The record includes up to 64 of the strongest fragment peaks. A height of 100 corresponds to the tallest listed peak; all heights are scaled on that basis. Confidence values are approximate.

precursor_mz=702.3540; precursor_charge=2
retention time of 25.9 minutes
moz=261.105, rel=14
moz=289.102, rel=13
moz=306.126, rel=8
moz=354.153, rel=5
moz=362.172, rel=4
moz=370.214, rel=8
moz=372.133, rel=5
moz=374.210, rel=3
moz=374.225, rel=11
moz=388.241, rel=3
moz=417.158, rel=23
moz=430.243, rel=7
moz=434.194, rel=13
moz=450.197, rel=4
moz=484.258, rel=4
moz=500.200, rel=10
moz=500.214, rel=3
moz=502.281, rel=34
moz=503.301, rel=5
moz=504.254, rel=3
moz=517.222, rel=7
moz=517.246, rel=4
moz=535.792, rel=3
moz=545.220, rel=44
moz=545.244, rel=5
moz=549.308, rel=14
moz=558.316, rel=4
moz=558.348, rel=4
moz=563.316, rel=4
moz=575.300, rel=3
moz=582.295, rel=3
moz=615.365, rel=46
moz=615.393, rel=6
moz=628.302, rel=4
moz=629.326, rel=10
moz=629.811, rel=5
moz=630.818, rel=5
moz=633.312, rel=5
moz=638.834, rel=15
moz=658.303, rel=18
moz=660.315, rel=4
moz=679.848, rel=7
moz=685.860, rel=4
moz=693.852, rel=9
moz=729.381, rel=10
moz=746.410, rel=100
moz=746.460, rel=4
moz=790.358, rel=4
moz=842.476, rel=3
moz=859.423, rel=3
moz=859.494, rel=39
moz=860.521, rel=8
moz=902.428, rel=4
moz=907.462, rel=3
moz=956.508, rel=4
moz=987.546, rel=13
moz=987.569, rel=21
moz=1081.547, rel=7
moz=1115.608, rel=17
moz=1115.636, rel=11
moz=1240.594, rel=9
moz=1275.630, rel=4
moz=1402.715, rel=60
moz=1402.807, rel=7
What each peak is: 374.210 is y3 +QAR; 502.281 is y4 +Q; 615.365 is y5 +L; 746.410 is y6 +M; 859.494 is y7 +L; 430.243 is y7++; 987.546 is y8 +Q; 1115.608 is y9 +Q; 558.316 is y9++; 1275.630 is y10 +C[+57.0215]; 289.102 is b2 +[+57.0215]-AC[+57.0215]; 417.158 is b3 +Q; 545.220 is b4 +Q; 658.303 is b5 +L; 902.428 is b7 +ML; 729.381 is y6-NH3; 842.476 is y7-NH3; 629.811 is y10-NH3++; 261.105 is a2; 517.222 is a4; 693.852 is precursor-NH3++; 370.214 is int(QQL)
Best candidate: [+57.0215]-AC[+57.0215]QQLMLQQAR
Confidence in the match: probable
Modifications: carbamidomethylation on the N-terminus and carbamidomethylation on C2; Molecular formula: C56H98N20O18S2; Cleavages seen: 8 of 10; Taxon: Arabidopsis thaliana; Observed mass: 1402.693 Da; Order not shown by the fragments: Q9-R11

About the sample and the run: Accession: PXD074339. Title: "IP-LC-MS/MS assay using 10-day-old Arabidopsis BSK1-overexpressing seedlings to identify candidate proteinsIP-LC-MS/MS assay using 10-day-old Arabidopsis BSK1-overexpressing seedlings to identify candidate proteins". The biological source of the sample is Arabidopsis thaliana. Seedling proteins extracted in sucrose/Tris buffer, anti-GFP magnetic bead immunoprecipitation, DTT reduction, iodoacetamide alkylation, trypsin digestion; Easy-nLC 1200 coupled to timsTOF Pro LC-MS/MS. Recorded for this sample: material: seedlings; time: 10 days; extract: anti-GFP immunoprecipitation. Protease used: trypsin. Spectra from timsTOF Pro, fragmentation method CID.